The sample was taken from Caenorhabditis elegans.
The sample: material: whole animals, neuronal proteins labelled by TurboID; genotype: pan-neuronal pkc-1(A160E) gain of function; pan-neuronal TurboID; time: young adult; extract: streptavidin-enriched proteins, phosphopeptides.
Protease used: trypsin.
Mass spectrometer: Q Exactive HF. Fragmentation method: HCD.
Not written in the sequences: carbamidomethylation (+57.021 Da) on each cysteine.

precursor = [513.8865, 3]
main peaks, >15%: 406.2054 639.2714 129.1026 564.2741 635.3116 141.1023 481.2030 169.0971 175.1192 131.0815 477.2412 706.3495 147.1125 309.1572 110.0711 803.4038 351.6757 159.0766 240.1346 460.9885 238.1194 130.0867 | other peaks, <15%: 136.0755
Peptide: SAPAS(+79.97)DGAPAASAGSSR
Chance of being right: 50%
Alternatives: S(+79.97)APASDGAPAASAGSSR [45%]
The doubt is over which residue is modified.
Taxon: Caenorhabditis elegans
Peak identities (top candidate): 406.2054 y4 | 639.2714 b8-H3PO4 | 564.2741 y6 | 635.3116 y7 | 141.1023 internal AP-CO | 169.0971 internal AP | 175.1192 y1 | 131.0815 a2 | 477.2412 y5 | 706.3495 y8 | 309.1572 b4-H2O | 803.4038 y9 | 159.0766 b2 | 240.1346 internal APA | 238.1194 b3-H2O